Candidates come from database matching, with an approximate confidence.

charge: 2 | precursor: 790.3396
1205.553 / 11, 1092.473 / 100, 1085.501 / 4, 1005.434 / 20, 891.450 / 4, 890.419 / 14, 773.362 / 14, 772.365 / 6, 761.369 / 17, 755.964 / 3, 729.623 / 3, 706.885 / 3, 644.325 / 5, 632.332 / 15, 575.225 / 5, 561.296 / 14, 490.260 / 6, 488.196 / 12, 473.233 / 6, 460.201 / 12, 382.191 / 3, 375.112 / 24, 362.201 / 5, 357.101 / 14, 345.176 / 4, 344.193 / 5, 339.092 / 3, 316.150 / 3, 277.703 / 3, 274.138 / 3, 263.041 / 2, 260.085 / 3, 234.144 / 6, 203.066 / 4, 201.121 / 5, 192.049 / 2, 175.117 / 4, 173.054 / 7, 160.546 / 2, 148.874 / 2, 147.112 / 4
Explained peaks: 147.112 is y1, 173.054 is b2, 201.121 is int. IS, 203.066 is int. DS, 234.144 is y2, 260.085 is b3, 316.150 is int. SDI, 344.193 is y3-H2O, 345.176 is y3-NH3, 357.101 is b4-H2O, 362.201 is y3, 375.112 is b4, 460.201 is a5, 473.233 is y4-NH3, 488.196 is b5, 490.260 is y4, 561.296 is y5, 575.225 is b6, 632.332 is y6, 761.369 is y7, 890.419 is y8, 1005.434 is y9, 1092.473 is y10, 1205.553 is y11
Candidate sequences:
* GDSDISDEEAAQQSK [secure]
PTMs: none
Monoisotopic mass: 1578.6645 Da
Error: +0.1 ppm
Bond coverage: 13 of 14
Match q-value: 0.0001
Species: Homo sapiens
Precursor neutral mass: 1578.665 Da
Order taken from the database: G1-D2

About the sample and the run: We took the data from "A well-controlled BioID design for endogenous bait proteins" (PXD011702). Species of origin: Homo sapiens. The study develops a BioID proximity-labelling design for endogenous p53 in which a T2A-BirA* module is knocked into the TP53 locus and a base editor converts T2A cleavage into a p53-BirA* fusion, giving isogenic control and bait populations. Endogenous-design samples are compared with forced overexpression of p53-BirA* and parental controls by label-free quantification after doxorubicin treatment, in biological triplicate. Sample conditions: strain: HCT116; material: cells; treatment: doxorubicin and biotin; dose: doxorubicin 1 µM; biotin 50 µM; time: 24 h; medium: McCoy's 5A with dialyzed FBS; extract: streptavidin enrichment of biotinylated proteins. The protease here was trypsin. Instrument | Q Exactive. Where isotope peaks gave a fragment's charge, it was converted to its singly charged m/z.